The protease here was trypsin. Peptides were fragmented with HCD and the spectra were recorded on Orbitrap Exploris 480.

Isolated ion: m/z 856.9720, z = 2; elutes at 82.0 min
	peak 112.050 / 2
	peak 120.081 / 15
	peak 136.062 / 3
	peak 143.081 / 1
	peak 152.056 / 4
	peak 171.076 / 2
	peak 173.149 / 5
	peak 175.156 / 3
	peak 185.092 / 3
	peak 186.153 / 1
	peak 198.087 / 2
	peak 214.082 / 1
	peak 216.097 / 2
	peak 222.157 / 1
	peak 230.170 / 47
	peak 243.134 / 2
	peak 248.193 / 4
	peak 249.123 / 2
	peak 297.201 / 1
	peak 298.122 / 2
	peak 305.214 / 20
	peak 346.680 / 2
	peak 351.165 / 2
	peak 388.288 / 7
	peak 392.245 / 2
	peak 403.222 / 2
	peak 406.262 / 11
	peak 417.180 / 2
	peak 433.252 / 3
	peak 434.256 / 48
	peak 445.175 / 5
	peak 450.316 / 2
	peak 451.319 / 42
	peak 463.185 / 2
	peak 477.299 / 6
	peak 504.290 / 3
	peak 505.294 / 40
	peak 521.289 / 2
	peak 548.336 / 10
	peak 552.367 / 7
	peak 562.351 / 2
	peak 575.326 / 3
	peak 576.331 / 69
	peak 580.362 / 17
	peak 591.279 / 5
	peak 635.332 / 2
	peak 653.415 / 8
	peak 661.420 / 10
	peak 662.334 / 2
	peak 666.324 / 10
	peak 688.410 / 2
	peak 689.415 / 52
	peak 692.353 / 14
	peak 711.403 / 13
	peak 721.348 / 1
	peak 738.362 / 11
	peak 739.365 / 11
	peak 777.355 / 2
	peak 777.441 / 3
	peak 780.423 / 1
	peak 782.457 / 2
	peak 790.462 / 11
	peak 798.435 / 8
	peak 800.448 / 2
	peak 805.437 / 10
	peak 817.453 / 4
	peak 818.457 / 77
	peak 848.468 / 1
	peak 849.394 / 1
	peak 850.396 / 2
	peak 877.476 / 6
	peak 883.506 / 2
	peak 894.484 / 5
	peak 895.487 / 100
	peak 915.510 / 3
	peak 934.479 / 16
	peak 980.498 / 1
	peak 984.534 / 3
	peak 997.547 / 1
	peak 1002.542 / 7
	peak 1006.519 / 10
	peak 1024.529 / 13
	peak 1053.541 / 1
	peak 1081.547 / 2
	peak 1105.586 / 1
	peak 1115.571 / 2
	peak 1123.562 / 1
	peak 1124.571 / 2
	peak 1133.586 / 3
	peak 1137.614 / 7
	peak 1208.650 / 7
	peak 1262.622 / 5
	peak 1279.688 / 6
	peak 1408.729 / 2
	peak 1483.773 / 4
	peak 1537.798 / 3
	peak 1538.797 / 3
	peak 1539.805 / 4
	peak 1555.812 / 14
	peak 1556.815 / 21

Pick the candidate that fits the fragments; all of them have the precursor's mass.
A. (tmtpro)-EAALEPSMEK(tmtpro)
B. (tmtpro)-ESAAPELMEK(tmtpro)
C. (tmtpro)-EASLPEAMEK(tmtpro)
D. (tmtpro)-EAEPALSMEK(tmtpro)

A, which is (tmtpro)-EAALEPSMEK(tmtpro). Matching the b and y ions to the spectrum gives 18 for A, 9 for B, 10 for C and 12 for D.

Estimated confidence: 99%
Explained peaks:
internal AA: 143.081
internal PS: 185.092
internal LE: 243.134
intact tag: 305.214
a(1): 406.262
b(1): 434.256
internal EPSM: 445.175
y(1): 451.319
a(2): 477.299
b(2): 505.294
a(3): 548.336
y(2)-H2O: 562.351
b(3): 576.331
y(2): 580.362
a(4): 661.420
b(4): 689.415
y(3): 711.403
y(4)-H2O: 780.423
a(5): 790.462
y(4): 798.435
b(5)-H2O: 800.448
b(5): 818.457
y(5)-H2O: 877.476
y(5): 895.487
b(6): 915.510
b(7)-H2O: 984.534
b(7): 1002.542
y(6)-H2O: 1006.519
y(6): 1024.529
a(8): 1105.586
b(8)-H2O: 1115.571
b(8): 1133.586
y(7): 1137.614
y(8): 1208.650
b(9): 1262.622
y(9): 1279.688
Likely interfering peptide: (tmtpro)-SENGLEFTSSGSANTETTK(tmtpro) (3+, m/z 856.77): b(2) 521.289, y(2) 552.367, b(3) 635.332, y(3) 653.415, b(4) 692.353, y(4) 782.457, b(5) 805.437, y(5) 883.506, b(6) 934.479, y(6) 997.547, b(7) 1081.547